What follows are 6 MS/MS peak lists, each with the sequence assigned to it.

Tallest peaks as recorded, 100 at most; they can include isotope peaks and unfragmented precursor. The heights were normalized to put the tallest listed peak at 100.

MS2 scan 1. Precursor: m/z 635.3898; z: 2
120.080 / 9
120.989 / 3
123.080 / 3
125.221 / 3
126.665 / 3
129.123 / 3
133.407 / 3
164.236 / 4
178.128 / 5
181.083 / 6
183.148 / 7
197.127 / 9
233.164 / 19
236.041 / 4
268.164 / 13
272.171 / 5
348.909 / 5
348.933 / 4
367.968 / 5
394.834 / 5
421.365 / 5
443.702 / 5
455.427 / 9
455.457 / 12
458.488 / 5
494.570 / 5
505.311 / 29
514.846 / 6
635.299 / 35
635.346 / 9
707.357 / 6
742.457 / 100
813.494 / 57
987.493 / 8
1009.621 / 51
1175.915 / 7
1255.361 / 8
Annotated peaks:
ion	m/z
imm(F)	120.080
internal-PV	197.127
a(2)+	233.164
internal-PVA	268.164
y(2)+	272.171
y(9)++	505.311
y(6)+	742.457
y(7)+	813.494
y(9)+	1009.621
Call: LFPVAPFLIPR, probability 90%
Elemental formula: C65H100N14O12
Cleavages seen: 4 of 10
Neutral mass: 1268.765 Da
Stretches of unproven order: L1-F2, P3-V4, P6-I9, P10-R11

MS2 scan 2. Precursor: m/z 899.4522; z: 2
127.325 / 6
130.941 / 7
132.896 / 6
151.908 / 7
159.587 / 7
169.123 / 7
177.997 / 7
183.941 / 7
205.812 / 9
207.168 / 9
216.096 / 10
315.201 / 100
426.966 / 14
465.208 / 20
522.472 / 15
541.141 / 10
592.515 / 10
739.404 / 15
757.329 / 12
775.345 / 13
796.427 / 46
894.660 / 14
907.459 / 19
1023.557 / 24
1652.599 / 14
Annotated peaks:
ion	m/z
b(2)+	216.096
y(3)+	315.201
y(8)+	739.404
b(7)-H2O+	757.329
b(7)+	775.345
y(9)+	796.427
y(10)-NH3+	907.459
y(11)+	1023.557
Call: SQTTEEVVQGPGNGVPAK, probability 90%
Elemental formula: C75H124N22O29
Cleavages seen: 5 of 17
Neutral mass: 1796.890 Da
Stretches of unproven order: S1-Q2, T3-V7, V8-Q9, P11-V15, P16-K18

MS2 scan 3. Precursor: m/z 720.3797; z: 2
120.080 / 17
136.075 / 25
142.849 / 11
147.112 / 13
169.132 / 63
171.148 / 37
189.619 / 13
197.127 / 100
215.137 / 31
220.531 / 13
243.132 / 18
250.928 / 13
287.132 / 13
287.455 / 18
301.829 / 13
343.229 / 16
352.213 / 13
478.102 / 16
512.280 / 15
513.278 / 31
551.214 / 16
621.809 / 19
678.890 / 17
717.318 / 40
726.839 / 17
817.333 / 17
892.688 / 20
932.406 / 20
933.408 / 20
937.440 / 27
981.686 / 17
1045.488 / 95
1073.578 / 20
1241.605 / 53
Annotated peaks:
ion	m/z
y(1)+	147.112
a(2)+	171.148
y(6)+	717.318
y(8)+	932.406
y(8)+ M+1	933.408
y(9)+	1045.488
y(11)+	1241.605
Call: VVPVLSQPDDGWK, probability 90%
Elemental formula: C66H102N16O20
Cleavages seen: 5 of 12
Neutral mass: 1438.745 Da
Stretches of unproven order: P3-V4, S6-Q7, P8-W12

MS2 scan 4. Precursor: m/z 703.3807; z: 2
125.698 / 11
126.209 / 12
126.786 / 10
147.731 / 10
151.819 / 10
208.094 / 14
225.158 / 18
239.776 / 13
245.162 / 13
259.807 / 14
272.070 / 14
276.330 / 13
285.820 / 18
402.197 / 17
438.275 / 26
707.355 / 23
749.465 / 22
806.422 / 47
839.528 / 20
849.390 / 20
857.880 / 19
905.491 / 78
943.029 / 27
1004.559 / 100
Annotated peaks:
ion	m/z
b(5)+	402.197
y(7)+	707.355
y(8)+	806.422
y(9)+	905.491
y(10)+	1004.559
Call: ASSGVVVVGESSVTK, probability 90%
Elemental formula: C59H104N16O23
Cleavages seen: 4 of 14
Neutral mass: 1404.747 Da
Stretches of unproven order: A1-V5, G9-K15

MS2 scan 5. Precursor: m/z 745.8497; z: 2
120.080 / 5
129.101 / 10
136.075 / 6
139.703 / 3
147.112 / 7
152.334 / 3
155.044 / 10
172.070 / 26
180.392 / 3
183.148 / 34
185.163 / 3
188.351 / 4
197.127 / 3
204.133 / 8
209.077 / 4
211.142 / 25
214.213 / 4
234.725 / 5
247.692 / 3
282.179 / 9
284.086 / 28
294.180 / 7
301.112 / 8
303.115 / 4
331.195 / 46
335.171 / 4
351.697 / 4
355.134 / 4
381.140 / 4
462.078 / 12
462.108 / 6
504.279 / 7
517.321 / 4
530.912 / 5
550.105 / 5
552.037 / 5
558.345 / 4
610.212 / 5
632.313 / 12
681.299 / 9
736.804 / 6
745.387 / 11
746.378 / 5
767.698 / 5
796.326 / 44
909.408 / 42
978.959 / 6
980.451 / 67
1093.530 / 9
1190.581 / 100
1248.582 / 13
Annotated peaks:
ion	m/z
y(1)-H2O+	129.101
y(1)+	147.112
b(2)-NH3+	155.044
b(2)+	172.070
internal-PL-CO	183.148
y(2)+	204.133
internal-PL	211.142
internal-PLA	282.179
b(3)-NH3+	284.086
b(3)+	301.112
y(3)+	335.171
b(4)-NH3+	381.140
y(6)+	681.299
y(7)+	796.326
y(8)+	909.408
y(9)+	980.451
y(10)+	1093.530
y(11)+	1190.581
Call: GNEPLALDMNTMGK, probability 99%
Elemental formula: C61H103N17O22S2
Cleavages seen: 10 of 13
Neutral mass: 1489.685 Da
Stretches of unproven order: G1-N2, M9-T11

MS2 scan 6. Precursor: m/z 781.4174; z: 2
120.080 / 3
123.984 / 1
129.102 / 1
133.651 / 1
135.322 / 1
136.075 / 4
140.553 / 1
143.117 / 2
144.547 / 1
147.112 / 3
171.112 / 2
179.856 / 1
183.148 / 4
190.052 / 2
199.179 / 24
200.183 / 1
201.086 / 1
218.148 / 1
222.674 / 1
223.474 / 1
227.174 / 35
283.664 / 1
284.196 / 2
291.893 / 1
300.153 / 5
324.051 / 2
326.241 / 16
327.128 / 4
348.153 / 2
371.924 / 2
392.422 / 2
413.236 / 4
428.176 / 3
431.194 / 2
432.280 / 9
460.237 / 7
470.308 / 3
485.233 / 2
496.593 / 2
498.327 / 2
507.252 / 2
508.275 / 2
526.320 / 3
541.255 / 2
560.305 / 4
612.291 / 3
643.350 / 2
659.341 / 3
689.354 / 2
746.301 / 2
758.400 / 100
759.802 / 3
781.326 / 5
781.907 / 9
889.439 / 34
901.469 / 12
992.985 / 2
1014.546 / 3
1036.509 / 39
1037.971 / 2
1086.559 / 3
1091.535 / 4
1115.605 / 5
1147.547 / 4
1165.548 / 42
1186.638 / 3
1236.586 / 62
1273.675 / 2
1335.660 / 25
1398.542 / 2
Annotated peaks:
ion	m/z
imm(F)	120.080
y(1)-H2O+	129.102
internal-VA-CO	143.117
y(1)+	147.112
internal-VA	171.112
a(2)+	199.179
a(2)+ M+1	200.183
internal-AE	201.086
y(2)+	218.148
b(2)+	227.174
internal-LVA	284.196
internal-VAE	300.153
b(3)+	326.241
internal-PND	327.128
internal-AEF	348.153
internal-LVAE	413.236
internal-PNDT	428.176
y(4)+	432.280
a(5)+	498.327
b(5)+	526.320
internal-PNDTL	541.255
internal-PNDTLA	612.291
y(7)+	758.400
y(8)+	889.439
y(9)+	1036.509
y(10)-H2O+	1147.547
y(10)+	1165.548
y(11)+	1236.586
y(12)+	1335.660
Call: LLVAEFMPNDTLAK, probability 99%
Elemental formula: C71H116N16O21S
Cleavages seen: 9 of 13
Neutral mass: 1560.820 Da
Stretches of unproven order: P8-D10, T11-L12

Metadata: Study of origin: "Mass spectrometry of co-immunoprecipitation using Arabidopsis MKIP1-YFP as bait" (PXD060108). The specimen is from Arabidopsis thaliana. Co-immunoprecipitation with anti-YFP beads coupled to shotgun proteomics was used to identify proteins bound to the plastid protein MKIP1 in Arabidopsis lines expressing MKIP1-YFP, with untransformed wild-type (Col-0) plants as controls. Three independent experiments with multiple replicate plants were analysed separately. Cleavage enzyme: trypsin. Which instrument? Q Exactive. Fragment peaks have been charge-reduced to 1+ wherever their charge could be determined.